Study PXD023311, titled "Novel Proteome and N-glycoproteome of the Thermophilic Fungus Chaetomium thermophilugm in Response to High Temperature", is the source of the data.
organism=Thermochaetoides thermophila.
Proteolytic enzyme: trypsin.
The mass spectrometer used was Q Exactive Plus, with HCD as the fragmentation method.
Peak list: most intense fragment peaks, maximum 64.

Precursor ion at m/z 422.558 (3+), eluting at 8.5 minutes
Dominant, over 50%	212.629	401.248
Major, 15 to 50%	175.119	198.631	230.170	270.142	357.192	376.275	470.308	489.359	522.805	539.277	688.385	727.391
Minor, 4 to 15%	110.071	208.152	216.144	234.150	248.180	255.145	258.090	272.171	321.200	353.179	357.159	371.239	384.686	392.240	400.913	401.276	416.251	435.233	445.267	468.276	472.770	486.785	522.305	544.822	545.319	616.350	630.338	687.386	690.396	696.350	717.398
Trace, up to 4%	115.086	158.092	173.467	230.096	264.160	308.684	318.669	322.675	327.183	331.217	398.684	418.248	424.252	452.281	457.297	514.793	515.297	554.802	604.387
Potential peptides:
* (tmt)-H(cam)DPC(cam)VVPR	90%
Chemical formula: C51[13C]4H89N16[15N]O15S | Calculated mass: 1264.6549 Da | Protein: Chorismate synthase (CTHT_0015480, G0S202) | Residues: 365-372 | Organism: Chaetomium thermophilum | Order taken from the database: none
Peaks accounted for:
| m/z | ion |
|---|---|
| 110.071 | immonium H |
| 158.092 | y1-NH3 |
| 175.119 | y1 |
| 212.629 | b1^2 |
| 230.170 | whole tag |
| 255.145 | y2-NH3 |
| 270.142 | b2^2 |
| 272.171 | y2 |
| 318.669 | b3^2 |
| 357.159 | internal PC(cam)V |
| 371.239 | y3 |
| 398.684 | b4^2 |
| 424.252 | b1 |
| 470.308 | y4 |
| 539.277 | b2 |
| 630.338 | y5 |
| 727.391 | y6 |